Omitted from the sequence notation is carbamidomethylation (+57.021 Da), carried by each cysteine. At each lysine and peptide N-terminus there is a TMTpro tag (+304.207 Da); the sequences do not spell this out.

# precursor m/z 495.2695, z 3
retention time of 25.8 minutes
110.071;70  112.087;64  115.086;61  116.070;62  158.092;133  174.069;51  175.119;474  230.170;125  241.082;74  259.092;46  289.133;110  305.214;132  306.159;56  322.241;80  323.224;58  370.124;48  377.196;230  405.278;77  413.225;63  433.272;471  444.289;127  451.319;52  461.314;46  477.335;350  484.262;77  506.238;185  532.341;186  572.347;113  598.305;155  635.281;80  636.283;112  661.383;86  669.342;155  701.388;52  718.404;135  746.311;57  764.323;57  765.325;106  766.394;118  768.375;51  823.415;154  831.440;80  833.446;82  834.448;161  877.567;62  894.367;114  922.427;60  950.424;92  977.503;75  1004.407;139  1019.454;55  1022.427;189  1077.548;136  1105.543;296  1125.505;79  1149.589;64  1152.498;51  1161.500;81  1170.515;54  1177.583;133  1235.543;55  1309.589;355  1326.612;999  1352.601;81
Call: QVEGPANAHTR
Reliability: 0.99
PTMs: only the fixed ones | Cleavages seen: 9 of 10 | Protein match: Diphthine methyltransferase (Dph7, Q9CYU6) | Location: 387-397 | Order not shown by the fragments: H9-T10
Marked peaks: y1+ at 175.119, b1+ at 433.272, b2+ at 532.341, y5+ at 598.305, y6+ at 669.342, y8+ at 823.415, b4+ at 718.404, y1-NH3+ at 158.092, whole tag at 305.214, y7+ at 766.394, b3+ at 661.383, a1+ at 405.278, y4+ at 484.262, imm(H) at 110.071, imm(R-NH3) at 112.087, y3+ at 413.225
Looks chimeric with: RQEEEEAMR, 3+, precursor 494.58. Ions: y2+ at 306.159, y3+ at 377.196, y4+ at 506.238, y5+ at 635.281, y6+ at 764.323, b6+ at 1105.543

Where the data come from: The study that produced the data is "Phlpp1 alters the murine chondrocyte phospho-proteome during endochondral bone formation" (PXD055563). Species of origin: Mus musculus. Sample details: material: chondrocytes; extract: total protein (unenriched); fraction: 04. Enzyme: trypsin. These spectra were measured on Orbitrap Fusion Lumos.